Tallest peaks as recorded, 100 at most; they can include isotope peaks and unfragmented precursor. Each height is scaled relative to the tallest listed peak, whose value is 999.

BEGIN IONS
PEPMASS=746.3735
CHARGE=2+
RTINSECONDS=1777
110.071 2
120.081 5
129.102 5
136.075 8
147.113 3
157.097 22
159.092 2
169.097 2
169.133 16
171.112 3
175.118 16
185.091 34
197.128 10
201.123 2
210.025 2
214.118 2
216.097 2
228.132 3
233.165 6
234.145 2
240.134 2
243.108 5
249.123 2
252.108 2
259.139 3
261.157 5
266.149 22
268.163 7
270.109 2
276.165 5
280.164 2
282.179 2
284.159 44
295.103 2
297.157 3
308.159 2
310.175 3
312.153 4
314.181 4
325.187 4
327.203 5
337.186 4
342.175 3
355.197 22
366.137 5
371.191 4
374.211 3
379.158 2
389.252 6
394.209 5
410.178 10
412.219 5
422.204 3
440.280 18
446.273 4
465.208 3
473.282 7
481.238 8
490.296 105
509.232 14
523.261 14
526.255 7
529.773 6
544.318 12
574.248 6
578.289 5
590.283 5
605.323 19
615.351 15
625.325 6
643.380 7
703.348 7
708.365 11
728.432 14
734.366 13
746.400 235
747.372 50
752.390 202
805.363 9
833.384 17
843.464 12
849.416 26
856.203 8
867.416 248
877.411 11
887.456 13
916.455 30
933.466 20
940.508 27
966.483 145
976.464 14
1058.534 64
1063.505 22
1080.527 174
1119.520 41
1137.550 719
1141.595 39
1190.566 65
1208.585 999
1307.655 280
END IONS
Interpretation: SPVAGNVDFDTLTR (confidence 99%)
Modified residues: none | Elemental formula: C64H102N18O23 | Theoretical neutral mass: 1490.7365 Da | Bond coverage: 12 of 13 | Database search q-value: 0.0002
Fragment ions: 175.118 y1+, 276.165 y2+, 389.252 y3+, 490.296 y4+, 605.323 y5+, 752.390 y6+, 867.416 y7+, 966.483 y8+, 1080.527 y9+, 1137.550 y10+, 1208.585 y11+, 1307.655 y12+, 185.091 b2+, 284.159 b3+, 355.197 b4+, 412.219 b5+, 526.255 b6+, 625.325 b7+, 259.139 y2-NH3+, 1063.505 y9-NH3+, 1190.566 y11-H2O+, 266.149 b3-H2O+, 337.186 b4-H2O+, 394.209 b5-H2O+, 509.232 b6-NH3+, 157.097 a2+, 327.203 a4+, 169.133 internal PV-CO, 171.112 internal VA, 197.128 internal PV, 214.118 internal NV, 228.132 internal VAG, 243.108 internal AGN, 268.163 internal PVA, 325.187 internal PVAG, 342.175 internal VAGN, 120.081 immonium F

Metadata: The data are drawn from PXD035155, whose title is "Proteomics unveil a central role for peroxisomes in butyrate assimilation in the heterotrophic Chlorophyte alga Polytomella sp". The sample was prepared from Polytomella sp. SAG 198.80. Proteins were proteolysed with trypsin. The measurements were made on Q Exactive HF.